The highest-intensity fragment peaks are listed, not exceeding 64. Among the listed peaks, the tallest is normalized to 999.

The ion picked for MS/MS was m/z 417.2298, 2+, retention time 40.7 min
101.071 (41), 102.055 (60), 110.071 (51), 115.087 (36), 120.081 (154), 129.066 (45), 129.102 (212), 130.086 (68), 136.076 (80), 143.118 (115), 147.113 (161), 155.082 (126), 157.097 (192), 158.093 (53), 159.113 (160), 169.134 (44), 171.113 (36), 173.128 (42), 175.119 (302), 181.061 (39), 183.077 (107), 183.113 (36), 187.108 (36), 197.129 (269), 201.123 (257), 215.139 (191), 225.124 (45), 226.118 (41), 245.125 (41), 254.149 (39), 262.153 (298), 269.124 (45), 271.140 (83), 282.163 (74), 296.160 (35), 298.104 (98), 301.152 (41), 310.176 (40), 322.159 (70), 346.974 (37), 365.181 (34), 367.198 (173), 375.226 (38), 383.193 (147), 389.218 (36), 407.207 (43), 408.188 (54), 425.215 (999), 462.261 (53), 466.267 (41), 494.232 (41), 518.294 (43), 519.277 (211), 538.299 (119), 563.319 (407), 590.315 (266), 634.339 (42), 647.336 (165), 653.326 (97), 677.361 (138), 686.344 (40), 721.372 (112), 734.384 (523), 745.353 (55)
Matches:
* VGNPVGYK (firm)
Molecular formula: C38H60N10O11; Precursor mass error: +0.9 ppm; Intensity explained: 30%; Bond coverage: 7 of 7; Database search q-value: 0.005
Marked peaks: 734.384 = y7; 563.319 = y5; 129.102 = a2; 157.097 = b2; 367.198 = y3; 147.113 = y1; 677.361 = y6; 271.140 = b3; 136.076 = imm Y; 282.163 = y5^2; 130.086 = y1-NH3; 269.124 = internal GNP; 225.124 = y4-NH3^2; 466.267 = y4; 310.176 = y2; 254.149 = internal PVG

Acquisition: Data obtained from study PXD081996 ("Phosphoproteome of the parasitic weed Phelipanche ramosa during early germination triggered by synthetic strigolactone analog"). Recorded for this sample: organism: Phelipanche ramosa; material: seeds. Protein cleavage by trypsin. Setup: Orbitrap Exploris 240, HCD.